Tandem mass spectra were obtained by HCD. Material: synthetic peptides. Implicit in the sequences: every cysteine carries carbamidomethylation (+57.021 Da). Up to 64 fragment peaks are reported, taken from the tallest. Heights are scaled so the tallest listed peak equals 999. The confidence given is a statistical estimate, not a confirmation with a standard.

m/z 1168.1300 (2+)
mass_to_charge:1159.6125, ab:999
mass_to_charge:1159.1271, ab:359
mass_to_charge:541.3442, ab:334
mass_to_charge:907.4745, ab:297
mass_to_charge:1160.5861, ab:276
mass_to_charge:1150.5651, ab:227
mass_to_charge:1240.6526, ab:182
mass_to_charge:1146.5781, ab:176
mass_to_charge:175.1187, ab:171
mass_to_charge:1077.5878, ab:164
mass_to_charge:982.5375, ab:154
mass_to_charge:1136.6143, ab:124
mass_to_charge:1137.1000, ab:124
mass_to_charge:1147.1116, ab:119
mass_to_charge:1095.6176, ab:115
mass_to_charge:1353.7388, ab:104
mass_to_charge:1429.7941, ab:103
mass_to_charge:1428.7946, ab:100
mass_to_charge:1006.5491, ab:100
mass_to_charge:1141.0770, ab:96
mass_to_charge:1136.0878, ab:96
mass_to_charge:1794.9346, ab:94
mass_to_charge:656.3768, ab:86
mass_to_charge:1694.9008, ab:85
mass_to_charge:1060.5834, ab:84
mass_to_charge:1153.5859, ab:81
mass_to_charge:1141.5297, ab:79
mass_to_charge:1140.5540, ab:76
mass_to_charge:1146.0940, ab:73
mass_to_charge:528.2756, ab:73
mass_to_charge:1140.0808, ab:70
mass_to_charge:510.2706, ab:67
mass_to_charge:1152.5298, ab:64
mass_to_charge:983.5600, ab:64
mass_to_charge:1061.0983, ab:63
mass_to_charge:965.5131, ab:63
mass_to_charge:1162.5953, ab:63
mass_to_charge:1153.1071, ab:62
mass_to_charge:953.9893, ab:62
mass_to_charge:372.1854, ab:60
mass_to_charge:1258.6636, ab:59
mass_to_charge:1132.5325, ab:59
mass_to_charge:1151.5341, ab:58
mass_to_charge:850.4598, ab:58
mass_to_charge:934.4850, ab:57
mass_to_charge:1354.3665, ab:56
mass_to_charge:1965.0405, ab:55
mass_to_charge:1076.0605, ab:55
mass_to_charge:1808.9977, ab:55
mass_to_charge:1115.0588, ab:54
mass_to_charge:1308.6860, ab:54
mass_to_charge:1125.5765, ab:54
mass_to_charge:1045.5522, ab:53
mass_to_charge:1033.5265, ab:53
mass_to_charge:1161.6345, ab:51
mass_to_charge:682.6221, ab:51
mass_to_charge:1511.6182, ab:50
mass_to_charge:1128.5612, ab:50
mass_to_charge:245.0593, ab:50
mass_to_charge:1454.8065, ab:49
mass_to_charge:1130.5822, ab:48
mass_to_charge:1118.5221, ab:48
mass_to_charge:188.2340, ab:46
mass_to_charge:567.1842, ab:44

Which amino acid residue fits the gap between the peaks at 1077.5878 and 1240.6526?
The spacing of 163.0648 matches tyrosine (Y), whose residue mass is 163.0633.

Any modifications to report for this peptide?
Modifications to report: none.

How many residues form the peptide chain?
24 amino acid residues.

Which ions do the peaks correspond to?
1159.6125 (precursor-NH3²⁺), 1159.1271 (precursor-H2O²⁺), 541.3442 (y5), 907.4745 (y9), 1240.6526 (y12), 175.1187 (y1), 1077.5878 (y11), 982.5375 (b11), 1095.6176 (b12), 1353.7388 (y13), 1429.7941 (b15 isotope), 1428.7946 (b15), 1006.5491 (y10), 1794.9346 (b19), 656.3768 (y6), 1694.9008 (y16), 1060.5834 (y21²⁺), 528.2756 (b7), 510.2706 (b7-H2O), 965.5131 (b11-NH3), 372.1854 (b5), 1258.6636 (b13), 850.4598 (y8)

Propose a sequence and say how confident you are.
SGAGVGVLNNLLYAVGGHDGPLVR
Estimated probability: 0.99
Next best: none close